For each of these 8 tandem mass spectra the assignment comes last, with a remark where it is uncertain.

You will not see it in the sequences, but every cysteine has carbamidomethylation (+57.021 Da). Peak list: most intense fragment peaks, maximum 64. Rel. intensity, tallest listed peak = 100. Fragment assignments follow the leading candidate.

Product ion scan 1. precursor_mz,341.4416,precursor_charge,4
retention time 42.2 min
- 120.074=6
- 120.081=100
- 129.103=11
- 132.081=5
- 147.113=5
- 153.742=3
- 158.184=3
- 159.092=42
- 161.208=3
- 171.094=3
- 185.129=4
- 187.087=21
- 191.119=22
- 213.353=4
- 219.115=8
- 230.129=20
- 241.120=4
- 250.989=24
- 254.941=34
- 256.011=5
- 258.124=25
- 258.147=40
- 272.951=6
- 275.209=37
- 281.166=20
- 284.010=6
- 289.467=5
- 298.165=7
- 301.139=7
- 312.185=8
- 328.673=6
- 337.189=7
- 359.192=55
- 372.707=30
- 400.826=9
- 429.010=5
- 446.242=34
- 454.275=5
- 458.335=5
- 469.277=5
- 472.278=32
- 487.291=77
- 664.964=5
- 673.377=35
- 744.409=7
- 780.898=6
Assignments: y1 +K = 147.113, y2 +K = 275.209, y4 +PD = 487.291, y5 +W = 673.377, y5^2 = 337.189, y6 +A = 744.409, y6^2 = 372.707, y7^2 +F = 446.242, b2 +KE = 258.147, b3 +T = 359.192, b4 +L = 472.278, y1-H2O = 129.103, y4-H2O = 469.277, y5-NH3^2 = 328.673, b2-NH3 = 241.120, b3-H2O^2 = 171.094, b4-H2O = 454.275, int(FA-CO) = 191.119, int(FA) = 219.115, int(AW-CO) = 230.129, int(AW) = 258.124, immonium F = 120.081, immonium W = 159.092
Suggested sequence: KETLFAWPDKK
Certainty: very strong, 99%

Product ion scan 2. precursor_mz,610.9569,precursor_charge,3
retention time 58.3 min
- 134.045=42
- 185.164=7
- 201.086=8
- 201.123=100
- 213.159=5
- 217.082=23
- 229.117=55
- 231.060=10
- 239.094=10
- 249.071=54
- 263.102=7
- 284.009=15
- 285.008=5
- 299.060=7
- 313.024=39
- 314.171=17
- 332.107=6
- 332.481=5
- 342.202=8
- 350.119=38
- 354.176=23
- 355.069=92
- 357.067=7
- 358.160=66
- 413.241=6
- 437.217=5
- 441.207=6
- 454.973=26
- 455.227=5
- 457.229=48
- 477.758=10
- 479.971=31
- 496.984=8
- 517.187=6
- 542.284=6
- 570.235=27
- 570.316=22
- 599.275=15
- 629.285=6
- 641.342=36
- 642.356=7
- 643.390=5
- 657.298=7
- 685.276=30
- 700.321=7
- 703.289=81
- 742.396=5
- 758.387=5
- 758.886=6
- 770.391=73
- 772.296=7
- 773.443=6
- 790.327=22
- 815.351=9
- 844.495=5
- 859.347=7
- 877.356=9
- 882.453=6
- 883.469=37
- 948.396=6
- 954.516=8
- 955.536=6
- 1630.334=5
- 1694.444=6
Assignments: y1 +D = 134.045, y2 +D = 249.071, y3 +T = 350.119, y7 = 703.289, y8 +S = 790.327, y9 +S = 877.356, y10 +A = 948.396, b2 +DL = 229.117, b3 +E = 358.160, b4 +V = 457.229, b5 +L = 570.316, b6 +A = 641.342, b7 +E = 770.391, b8 +I = 883.469, b9 +A = 954.516, y2-H2O = 231.060, y3-H2O = 332.107, y5-H2O = 517.187, y7-H2O = 685.276, y9-H2O = 859.347, a2 = 201.123, a7 = 742.396, int(VL-CO) = 185.164, int(AE) = 201.086, int(VL) = 213.159, int(TD) = 217.082, int(LAE) = 314.171, int(LEV) = 342.202, int(PAGQ) = 354.176, int(EVLA) = 413.241, int(PAGQT) = 455.227
Suggested sequence: DLEVLAEIASSPAGQTDD
Certainty: very strong, 99%

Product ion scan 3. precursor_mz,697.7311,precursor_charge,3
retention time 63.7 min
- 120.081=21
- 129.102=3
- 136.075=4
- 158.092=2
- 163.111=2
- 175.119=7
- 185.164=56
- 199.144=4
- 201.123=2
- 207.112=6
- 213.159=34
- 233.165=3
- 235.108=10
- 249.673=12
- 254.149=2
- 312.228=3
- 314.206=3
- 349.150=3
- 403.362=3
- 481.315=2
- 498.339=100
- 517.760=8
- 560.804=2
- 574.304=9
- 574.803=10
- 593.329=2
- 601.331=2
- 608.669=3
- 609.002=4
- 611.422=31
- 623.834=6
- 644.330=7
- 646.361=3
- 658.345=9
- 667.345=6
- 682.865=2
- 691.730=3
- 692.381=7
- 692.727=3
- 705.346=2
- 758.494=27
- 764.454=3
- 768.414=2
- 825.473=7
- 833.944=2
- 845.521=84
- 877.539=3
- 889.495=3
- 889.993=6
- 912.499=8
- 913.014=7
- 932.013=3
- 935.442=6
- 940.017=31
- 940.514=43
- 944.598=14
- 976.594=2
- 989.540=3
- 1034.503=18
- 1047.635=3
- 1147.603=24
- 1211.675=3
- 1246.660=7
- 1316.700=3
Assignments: y1 +R = 175.119, y4 +PLL = 498.339, y4^2 = 249.673, y5 +I = 611.422, y6 +F = 758.494, y7 +S = 845.521, y8 +V = 944.598, y15^2 = 889.495, y15^3 = 593.329, y16^2 +T = 940.017, y17^2 +V = 989.540, b2 +IV = 213.159, b3 +T = 314.206, b6 +ESN = 644.330, b9 +KFD = 1034.503, b9^2 = 517.760, b10 +L = 1147.603, b10^2 = 574.304, b11 +V = 1246.660, b11^2 = 623.834, b12^2 +S = 667.345, y1-NH3 = 158.092, y4-NH3 = 481.315, b12-H2O^2 = 658.345, a2 = 185.164, precursor-H2O^3 = 691.730, int(VT) = 201.123, int(SF-CO) = 207.112, int(SF) = 235.108, immonium F = 120.081, b10^2 M+1 = 574.803, y16^2 M+1 = 940.514
Suggested sequence: IVTESNKFDLVSFIPLLR
Certainty: very strong, 99%

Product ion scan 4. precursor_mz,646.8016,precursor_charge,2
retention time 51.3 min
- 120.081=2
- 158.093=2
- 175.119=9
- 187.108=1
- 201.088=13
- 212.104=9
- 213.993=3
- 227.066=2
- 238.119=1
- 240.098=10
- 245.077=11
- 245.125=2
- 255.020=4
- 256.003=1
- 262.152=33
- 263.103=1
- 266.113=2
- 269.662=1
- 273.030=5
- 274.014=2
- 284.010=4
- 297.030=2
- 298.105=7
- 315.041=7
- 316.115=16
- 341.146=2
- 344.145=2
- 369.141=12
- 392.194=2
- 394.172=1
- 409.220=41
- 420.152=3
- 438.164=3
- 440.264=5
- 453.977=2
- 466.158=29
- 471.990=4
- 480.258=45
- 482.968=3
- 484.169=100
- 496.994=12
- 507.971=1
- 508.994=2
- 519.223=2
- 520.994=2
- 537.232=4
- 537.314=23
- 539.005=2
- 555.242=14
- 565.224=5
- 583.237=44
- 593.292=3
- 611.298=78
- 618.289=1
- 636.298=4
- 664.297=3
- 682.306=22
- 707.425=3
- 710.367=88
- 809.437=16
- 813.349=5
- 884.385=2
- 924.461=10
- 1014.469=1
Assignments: y1 +R = 175.119, y2 +S = 262.152, y3 +F = 409.220, y4 +A = 480.258, y5 +M = 611.298, y6 +V = 710.367, y7 +V = 809.437, y8 +D = 924.461, b3 +(-17.03)-QGA = 240.098, b4 +E = 369.141, b5 +D = 484.169, b6 +V = 583.237, b7 +V = 682.306, b8 +M = 813.349, b9 +A = 884.385, y1-NH3 = 158.093, y2-NH3 = 245.125, y3-NH3 = 392.194, y5-H2O = 593.292, b5-H2O = 466.158, b6-H2O = 565.224, b7-H2O = 664.297, a3 = 212.104, a4 = 341.146, a6 = 555.242, int(AE) = 201.088, int(ED-H2O) = 227.066, int(ED) = 245.077, int(AED-H2O) = 298.105, int(AED) = 316.115, int(EDV) = 344.145, immonium F = 120.081
Suggested sequence: (-17.03)-QGAEDVVMAFSR
Certainty: very strong, 99%

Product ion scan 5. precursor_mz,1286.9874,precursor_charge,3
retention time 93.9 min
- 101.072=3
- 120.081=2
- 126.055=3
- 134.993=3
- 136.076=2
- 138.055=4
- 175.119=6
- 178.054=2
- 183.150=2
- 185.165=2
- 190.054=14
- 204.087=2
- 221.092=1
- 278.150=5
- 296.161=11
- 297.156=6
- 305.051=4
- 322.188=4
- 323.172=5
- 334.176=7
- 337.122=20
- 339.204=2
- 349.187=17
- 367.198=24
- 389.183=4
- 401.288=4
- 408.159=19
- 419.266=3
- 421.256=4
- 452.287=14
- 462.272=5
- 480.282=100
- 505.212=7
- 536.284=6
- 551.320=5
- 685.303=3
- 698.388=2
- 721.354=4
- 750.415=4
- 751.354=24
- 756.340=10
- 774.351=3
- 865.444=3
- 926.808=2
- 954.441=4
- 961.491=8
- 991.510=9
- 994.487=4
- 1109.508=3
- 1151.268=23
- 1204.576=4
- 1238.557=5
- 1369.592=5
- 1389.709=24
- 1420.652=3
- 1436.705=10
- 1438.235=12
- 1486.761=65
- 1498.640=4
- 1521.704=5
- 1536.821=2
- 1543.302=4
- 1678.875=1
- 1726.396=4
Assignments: y1 +R = 175.119, y3 +IL = 401.288, y13 = 1436.705, y27^2 = 1389.709, y28^2 +P = 1438.235, y29^2 +P = 1486.761, y30^2 +L = 1543.302, y34^2 = 1726.396, y34^3 = 1151.268, b1 +(+42.01)-M(+15.99) = 190.054, b2 +F = 337.122, b3 +A = 408.159, b4 +P = 505.212, b7 +PTA = 774.351, b6-H2O = 685.303, b7-H2O = 756.340, int(PPT-H2O) = 278.150, int(PPT) = 296.161, int(APPT) = 367.198, int(PPTAL) = 480.282, immonium Q = 101.072, immonium F = 120.081, immonium Y = 136.076
Suggested sequence: (+42.01)-M(+15.99)FAPPTALPPPPPLTSGSLQVAGHPAGSTYSEQDILR
Certainty: strong, 90%

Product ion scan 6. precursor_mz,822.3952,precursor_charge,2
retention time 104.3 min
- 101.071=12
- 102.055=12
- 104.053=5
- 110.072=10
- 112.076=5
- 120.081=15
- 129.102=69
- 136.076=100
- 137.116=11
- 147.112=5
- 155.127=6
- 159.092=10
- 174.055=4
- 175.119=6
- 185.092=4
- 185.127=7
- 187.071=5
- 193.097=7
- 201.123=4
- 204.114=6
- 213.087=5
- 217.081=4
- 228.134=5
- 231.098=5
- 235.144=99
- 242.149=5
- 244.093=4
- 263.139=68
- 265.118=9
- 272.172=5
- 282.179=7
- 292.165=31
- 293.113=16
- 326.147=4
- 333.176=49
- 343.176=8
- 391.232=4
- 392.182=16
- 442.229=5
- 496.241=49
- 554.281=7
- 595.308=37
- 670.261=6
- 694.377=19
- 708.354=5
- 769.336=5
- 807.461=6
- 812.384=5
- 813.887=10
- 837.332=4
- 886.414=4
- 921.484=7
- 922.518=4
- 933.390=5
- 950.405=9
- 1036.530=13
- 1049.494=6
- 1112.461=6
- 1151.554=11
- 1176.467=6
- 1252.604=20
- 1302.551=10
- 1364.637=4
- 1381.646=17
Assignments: y3 +KGE = 333.176, y4 +Y = 496.241, y5 +V = 595.308, y6 +V = 694.377, y7 +I = 807.461, y9 +N(+0.98)N = 1036.530, y10 +D = 1151.554, y11 +T = 1252.604, y12 +E = 1381.646, b2 +VY = 263.139, b3 +E = 392.182, b7 = 837.332, b8 +I = 950.405, y2-H2O = 187.071, b8-NH3 = 933.390, a2 = 235.144, precursor-NH3^2 = 813.887, int(ET-H2O) = 213.087, int(TD) = 217.081, int(NI) = 228.134, int(ET) = 231.098, int(YE-CO) = 265.118, int(YK) = 292.165, int(YE) = 293.113, int(VYK) = 391.232, int(N(+0.98)NIV) = 442.229, immonium E = 102.055, immonium Y = 136.076
Suggested sequence: VYETDN(+0.98)NIVVYKGE
Certainty: moderate, 65%
Competing matches: VYETDNN(+0.98)IVVYKGE - very weak, 35%
The fragments leave the site open.

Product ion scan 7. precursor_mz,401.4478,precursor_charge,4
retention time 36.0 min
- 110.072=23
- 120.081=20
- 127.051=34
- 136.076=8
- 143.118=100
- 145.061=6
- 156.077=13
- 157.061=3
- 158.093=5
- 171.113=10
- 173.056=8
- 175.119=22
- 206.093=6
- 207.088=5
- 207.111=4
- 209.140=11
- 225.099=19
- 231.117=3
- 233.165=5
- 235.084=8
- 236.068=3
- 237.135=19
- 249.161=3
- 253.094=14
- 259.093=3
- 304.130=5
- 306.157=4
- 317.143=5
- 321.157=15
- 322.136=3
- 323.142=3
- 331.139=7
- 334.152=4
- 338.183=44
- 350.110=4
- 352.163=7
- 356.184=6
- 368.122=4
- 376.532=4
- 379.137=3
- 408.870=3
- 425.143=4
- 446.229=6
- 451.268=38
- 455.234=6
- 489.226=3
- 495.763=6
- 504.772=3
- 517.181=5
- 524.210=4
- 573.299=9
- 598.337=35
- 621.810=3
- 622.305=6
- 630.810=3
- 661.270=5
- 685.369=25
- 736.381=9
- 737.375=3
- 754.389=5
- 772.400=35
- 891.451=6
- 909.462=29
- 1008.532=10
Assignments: y1 +R = 175.119, y2 +Y = 338.183, y3 +I = 451.268, y4 +F = 598.337, y5 +S = 685.369, y6 +S = 772.400, y7 +H = 909.462, y7^2 = 455.234, y8 +V = 1008.532, y8^2 = 504.772, y9^2 +H = 573.299, y10^2 +N(+0.98) = 630.810, b2 +GL = 171.113, y1-NH3 = 158.093, y2-NH3 = 321.157, y6-H2O = 754.389, y7-H2O = 891.451, y7-H2O^2 = 446.229, y8-H2O^2 = 495.763, y10-H2O^2 = 621.810, a2 = 143.118, int(GD-CO) = 145.061, int(GD) = 173.056, int(HS-H2O) = 207.088, int(HV-CO) = 209.140, int(HS) = 225.099, int(HV) = 237.135, int(N(+0.98)H) = 253.094, int(N(+0.98)HV) = 352.163, int(DN(+0.98)H) = 368.122, int(GDN(+0.98)H) = 425.143, immonium H = 110.072, immonium F = 120.081, immonium Y = 136.076
Suggested sequence: GLGDN(+0.98)HVHSSFIYR
Certainty: very strong, 99%

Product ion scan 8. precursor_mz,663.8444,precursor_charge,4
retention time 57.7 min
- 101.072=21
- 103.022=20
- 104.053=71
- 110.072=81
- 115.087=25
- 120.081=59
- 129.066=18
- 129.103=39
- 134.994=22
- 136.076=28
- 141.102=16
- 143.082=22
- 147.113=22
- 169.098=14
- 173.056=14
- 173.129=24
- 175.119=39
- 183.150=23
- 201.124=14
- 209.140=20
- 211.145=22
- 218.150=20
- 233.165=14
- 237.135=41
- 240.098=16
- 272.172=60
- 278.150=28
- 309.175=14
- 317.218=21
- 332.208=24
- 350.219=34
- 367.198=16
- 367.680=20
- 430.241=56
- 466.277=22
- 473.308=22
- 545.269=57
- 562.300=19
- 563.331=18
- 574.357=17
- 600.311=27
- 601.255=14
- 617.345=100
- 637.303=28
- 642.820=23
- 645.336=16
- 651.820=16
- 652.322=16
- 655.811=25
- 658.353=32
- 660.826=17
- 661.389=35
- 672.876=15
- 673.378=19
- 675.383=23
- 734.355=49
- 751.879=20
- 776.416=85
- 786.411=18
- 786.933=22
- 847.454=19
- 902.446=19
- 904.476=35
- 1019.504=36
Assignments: y1 +K = 147.113, y2 +A = 218.150, y3 +V = 317.218, y5 +GV = 473.308, y6 +T = 574.357, y7 +S = 661.389, y8 +D = 776.416, y9 +A = 847.454, y10 +G = 904.476, y11 +D = 1019.504, b2 +HV = 237.135, b3 +L = 350.219, b5 +PD = 562.300, b6 +L = 675.383, b12^2 = 660.826, y1-H2O = 129.103, y2-NH3 = 201.124, b3-H2O = 332.208, b12-H2O^2 = 651.820, b14-H2O^2 = 751.879, a2 = 209.140, immonium H = 110.072, b12-H2O^2 M+1 = 652.322
Suggested sequence: HVLPDLKEEDGSLSLDGADSTGVVAK
Certainty: very strong, 99%

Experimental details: Organism: Homo sapiens. The peptide ions were fragmented by HCD.